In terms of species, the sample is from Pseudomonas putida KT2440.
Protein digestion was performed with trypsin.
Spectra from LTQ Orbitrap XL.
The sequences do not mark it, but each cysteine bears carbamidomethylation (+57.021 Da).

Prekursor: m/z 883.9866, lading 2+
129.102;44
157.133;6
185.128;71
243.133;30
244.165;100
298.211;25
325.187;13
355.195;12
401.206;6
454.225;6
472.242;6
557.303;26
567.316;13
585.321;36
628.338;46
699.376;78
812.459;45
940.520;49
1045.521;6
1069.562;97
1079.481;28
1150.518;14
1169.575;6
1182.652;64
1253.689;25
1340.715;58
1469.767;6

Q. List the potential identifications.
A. LALESALEQLAANAQPK
Confidence in the match: almost certain

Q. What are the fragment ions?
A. 129.102 y1-H2O | 157.133 a2 | 185.128 b2 | 243.133 internal LE | 244.165 y2 | 298.211 b3 | 355.195 y3-NH3 | 401.206 internal ALES | 557.303 y5 | 567.316 b6-H2O | 585.321 b6 | 628.338 y6 | 699.376 y7 | 812.459 y8 | 940.520 y9 | 1069.562 y10 | 1182.652 y11 | 1253.689 y12 | 1340.715 y13 | 1469.767 y14

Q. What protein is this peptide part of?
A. 3-dehydroquinate dehydratase 1 (aroQ1, Q88QD4), residues 135 to 151.

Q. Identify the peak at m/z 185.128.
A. The peak at m/z 185.128 is assigned to b2, which represents the first 2 residues (LA), charge 1+.

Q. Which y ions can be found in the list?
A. y2, y5, y6, y7, y8, y9, y10, y11, y12, y13 and y14.